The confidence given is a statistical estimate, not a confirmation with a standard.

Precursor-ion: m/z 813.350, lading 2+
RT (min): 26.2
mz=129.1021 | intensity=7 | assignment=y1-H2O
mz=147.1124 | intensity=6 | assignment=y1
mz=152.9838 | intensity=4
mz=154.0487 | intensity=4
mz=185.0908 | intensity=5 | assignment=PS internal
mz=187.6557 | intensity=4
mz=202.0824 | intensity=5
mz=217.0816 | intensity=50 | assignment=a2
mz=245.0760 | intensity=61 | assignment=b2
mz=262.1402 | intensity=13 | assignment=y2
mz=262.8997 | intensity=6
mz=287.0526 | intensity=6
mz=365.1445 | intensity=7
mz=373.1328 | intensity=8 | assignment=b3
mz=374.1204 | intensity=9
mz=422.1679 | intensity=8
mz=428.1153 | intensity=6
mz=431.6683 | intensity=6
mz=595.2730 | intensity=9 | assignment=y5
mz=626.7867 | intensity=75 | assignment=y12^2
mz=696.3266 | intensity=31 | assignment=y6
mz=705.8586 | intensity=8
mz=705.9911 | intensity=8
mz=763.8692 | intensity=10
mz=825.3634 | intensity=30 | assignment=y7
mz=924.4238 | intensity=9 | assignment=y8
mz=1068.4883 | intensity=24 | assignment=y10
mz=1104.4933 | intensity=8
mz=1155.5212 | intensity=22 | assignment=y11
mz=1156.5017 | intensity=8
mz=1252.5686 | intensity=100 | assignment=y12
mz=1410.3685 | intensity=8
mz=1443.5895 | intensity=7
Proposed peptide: DEQPSGSVETGFEDK isolated at M+1
Reliability: 0.90
Next best: none close
Molecular formula: C67H101N17O30
Calculated mass: 1623.6900 Da
Intensity explained: 79%
Backbone bonds with an ion: 10 of 14
Species: Homo sapiens
Observed mass: 1624.685 Da (M+1 peak)

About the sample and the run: The sample is from Homo sapiens. Proteins were proteolysed with trypsin. Fragmentation type: HCD.